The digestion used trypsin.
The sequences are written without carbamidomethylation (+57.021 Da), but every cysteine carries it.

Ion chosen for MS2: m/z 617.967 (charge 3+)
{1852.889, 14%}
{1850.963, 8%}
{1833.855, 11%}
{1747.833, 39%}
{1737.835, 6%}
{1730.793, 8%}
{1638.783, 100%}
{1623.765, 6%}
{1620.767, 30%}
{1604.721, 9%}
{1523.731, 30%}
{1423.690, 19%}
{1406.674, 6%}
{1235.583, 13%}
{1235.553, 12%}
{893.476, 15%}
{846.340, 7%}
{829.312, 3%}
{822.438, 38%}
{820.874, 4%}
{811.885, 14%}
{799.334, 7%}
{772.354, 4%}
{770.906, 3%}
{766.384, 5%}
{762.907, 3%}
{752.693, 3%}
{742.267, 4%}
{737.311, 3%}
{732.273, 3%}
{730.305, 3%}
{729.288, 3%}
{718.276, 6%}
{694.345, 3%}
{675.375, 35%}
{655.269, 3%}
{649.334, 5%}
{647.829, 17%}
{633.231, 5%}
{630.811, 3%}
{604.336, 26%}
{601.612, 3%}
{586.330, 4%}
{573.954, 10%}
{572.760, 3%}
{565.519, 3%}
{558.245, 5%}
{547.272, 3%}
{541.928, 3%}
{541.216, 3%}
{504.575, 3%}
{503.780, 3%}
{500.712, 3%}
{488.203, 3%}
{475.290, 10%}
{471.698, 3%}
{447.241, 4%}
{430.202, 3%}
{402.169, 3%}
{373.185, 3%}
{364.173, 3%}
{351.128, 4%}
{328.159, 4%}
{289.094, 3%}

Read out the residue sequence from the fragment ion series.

At charge 3+, a precursor m/z of 617.967 gives a neutral mass of 1850.879 Da.

The y series is read from the C-terminus and starts from water plus a proton (19.018):
y 475.290: +456.272 = a gap (residues unknown)
y 604.336: +129.046 = E
y 675.375: +71.039 = A
y 822.438: +147.063 = F
y 893.476: +71.038 = A
y 1423.690: +530.214 = a gap (residues unknown)
y 1638.783: +215.093 = tentatively N + T, or Q + S, order unknown
y 1737.835: +99.052 = V
Step from the last y ion to MH+: 114.05 = N

b series, read from the N-terminus, beginning at a proton (1.007):
b 328.159: +327.152 = a gap (residues unknown)
b 558.245: +230.086 = tentatively E + T, order unknown
b 718.276: +160.031 = C(+57.02)
b 846.340: +128.064 = Q

b 328.159 plus y 1638.783 differs from the neutral mass plus two protons by 114.05 = N
b 328.159 plus y 1423.690 differs from the neutral mass plus two protons by 101.04 = T
b 558.245 plus y 1423.690 differs from the neutral mass plus two protons by 129.04 = E
b 846.340 plus y 893.476 differs from the neutral mass plus two protons by 113.08 = L/I

So far the sequence reads NVNTECQLAFAE[gap 456.272], with masses in place of the unread parts. L = Leu or Ile.

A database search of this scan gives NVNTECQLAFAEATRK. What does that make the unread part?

Gap 456.272 -> ATRK (456.281)
Its calculated mass is 1850.894 Da, and the precursor gives 1850.879.

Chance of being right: 0.99
Interpreted peaks:
y4	475.29
y5	604.34
y6	675.38
y7	822.44
y8	893.48
y8^2	447.24
y9^2	503.78
y11^2	647.83
y12	1423.69
y14	1638.78
y15	1737.84
b3	328.16
b5	558.25
b6	718.28
b7	846.34
y5-H2O	586.33
y12-NH3	1406.67
y14-H2O	1620.77
b5-NH3	541.22
b7-NH3	829.31
int CQ	289.09